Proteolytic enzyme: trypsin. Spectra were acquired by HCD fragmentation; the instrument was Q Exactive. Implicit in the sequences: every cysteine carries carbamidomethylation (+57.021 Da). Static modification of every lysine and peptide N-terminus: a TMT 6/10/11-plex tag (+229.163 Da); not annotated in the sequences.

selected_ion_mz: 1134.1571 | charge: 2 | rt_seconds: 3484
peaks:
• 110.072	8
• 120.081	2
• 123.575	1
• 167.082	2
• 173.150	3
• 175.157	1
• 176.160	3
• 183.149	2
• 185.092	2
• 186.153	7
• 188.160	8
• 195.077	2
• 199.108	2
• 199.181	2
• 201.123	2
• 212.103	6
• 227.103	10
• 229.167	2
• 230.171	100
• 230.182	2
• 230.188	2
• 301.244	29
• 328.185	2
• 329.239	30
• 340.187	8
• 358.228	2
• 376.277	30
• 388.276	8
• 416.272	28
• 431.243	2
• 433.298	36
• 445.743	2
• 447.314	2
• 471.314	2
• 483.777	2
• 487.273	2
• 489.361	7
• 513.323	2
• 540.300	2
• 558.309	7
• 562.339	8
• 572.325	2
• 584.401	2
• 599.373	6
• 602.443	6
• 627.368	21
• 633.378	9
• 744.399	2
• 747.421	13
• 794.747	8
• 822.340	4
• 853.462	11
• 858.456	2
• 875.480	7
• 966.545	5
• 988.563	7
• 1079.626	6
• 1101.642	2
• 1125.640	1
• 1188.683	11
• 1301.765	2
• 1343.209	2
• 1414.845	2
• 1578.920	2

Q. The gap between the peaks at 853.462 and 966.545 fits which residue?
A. Peak-to-peak difference 113.083; matches leucine or isoleucine (L/I), residue mass 113.084.

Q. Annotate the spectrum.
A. y1 376.28, y2 433.30, y3 562.34, y4 633.38, y5 747.42, y6 875.48, y7 988.56, y8 1101.64, y9 1188.68, y10 1301.77, y11 1414.85, b1 329.24, b2 416.27, b3 513.32, b4 627.37, b6 853.46, b7 966.55, b8 1079.63, y6-17 858.46, a1 301.24, a2 388.28, a4 599.37, prec-17^2+ 1125.64, internal-SP-18 167.08, internal-SP 185.09, internal-PE-28 199.11, internal-LS 201.12, internal-PN 212.10, internal-PE 227.10, internal-PEL 340.19, internal-PELLS 540.30, whole tag 230.17

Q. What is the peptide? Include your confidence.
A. VSPNPELLSLLQNAEGK
Certainty: almost certain
Competing matches: none in contention

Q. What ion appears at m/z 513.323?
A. The peak at m/z 513.323 belongs to b3, i.e. the first 3 residues (VSP), charge 1+.

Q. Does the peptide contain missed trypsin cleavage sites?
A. No site was missed.

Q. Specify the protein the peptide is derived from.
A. Synaptopodin-2 (Synpo2, Q91YE8), residues 696 to 712.